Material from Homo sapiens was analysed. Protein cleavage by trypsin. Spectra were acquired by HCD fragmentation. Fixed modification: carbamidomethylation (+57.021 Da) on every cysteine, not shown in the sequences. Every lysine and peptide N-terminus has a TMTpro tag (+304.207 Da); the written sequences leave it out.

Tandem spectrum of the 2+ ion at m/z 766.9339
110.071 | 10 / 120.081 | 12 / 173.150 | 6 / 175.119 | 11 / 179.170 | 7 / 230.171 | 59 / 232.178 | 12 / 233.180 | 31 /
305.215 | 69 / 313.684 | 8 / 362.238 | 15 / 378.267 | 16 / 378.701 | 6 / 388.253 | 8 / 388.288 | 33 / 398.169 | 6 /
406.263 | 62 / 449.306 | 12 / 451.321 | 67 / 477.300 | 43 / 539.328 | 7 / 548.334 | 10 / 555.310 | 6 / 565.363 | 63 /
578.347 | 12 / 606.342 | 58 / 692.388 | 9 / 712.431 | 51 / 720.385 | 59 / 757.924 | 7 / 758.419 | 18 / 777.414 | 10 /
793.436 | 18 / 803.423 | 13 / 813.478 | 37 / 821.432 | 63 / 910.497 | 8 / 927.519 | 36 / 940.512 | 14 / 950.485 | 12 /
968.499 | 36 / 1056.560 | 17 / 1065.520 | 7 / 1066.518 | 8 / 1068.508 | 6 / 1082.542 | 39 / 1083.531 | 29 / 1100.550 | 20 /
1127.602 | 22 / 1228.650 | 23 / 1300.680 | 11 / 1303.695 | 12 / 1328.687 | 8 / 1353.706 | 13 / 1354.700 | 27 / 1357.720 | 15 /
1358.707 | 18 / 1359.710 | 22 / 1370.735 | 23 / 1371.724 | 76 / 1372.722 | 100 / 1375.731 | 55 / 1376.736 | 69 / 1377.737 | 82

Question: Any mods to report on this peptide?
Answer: No, none to report.

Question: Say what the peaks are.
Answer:
120.081: imm. F
305.215: whole tag
378.267: a1+
406.263: b1+
449.306: a2+
451.321: y1+
477.300: b2+
548.334: y2-NH3+
565.363: y2+
578.347: a3+
606.342: b3+
692.388: a4+
712.431: y3+
720.385: b4+
757.924: prec-H2O++
758.419: prec-NH3++
793.436: a5+
803.423: b5-H2O+
813.478: y4+
821.432: b5+
910.497: y5-NH3+
927.519: y5+
940.512: a6+
950.485: b6-H2O+
968.499: b6+
1056.560: y6+
1065.520: b7-NH3+
1066.518: b7-NH3+ M+1
1082.542: b7+
1127.602: y7+

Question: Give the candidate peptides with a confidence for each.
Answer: TAENTFNK [99%]